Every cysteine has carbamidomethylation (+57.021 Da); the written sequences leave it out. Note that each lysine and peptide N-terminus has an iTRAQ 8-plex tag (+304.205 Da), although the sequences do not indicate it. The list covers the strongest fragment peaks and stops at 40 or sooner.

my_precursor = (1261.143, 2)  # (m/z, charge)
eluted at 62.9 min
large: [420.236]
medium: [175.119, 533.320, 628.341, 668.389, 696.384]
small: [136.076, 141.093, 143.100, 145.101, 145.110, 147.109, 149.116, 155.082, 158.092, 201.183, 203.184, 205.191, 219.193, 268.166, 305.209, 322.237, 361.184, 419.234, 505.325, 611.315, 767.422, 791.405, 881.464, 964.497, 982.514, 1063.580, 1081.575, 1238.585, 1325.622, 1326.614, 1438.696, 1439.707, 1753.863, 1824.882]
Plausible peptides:
#1 DLYANTVLSGGSTM[Oxidation]YPGIADR, probability 90%
PTMs: oxidation on M14
Matched intensity: 75%
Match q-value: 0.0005
Protein: Beta-actin-like protein 2 (ACTBL2, Q562R1)
Location: 293-313
Measured neutral mass: 2520.271 Da
Order taken from the database: L8-M14, P16-I18, A19-D20
Peaks accounted for: 175.119 -> y1 +R; 361.184 -> y3 +AD; 628.341 -> y6 +PGI; 791.405 -> y7 +Y; 420.236 -> b1 +D; 533.320 -> b2 +L; 696.384 -> b3 +Y; 767.422 -> b4 +A; 881.464 -> b5 +N; 982.514 -> b6 +T; 1081.575 -> b7 +V; 158.092 -> y1-17; 611.315 -> y6-17; 964.497 -> b6-18; 1063.580 -> b7-18; 505.325 -> a2; 668.389 -> a3; 155.082 -> internal PG; 268.166 -> internal PGI; 136.076 -> imm. Y; 305.209 -> intact tag

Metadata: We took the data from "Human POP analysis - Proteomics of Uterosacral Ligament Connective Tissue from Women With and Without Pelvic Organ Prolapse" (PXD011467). Origin (species): Homo sapiens. Experimental condition: material: uterosacral ligament connective tissue. Digestion enzyme: trypsin. Spectra were acquired on Q Exactive.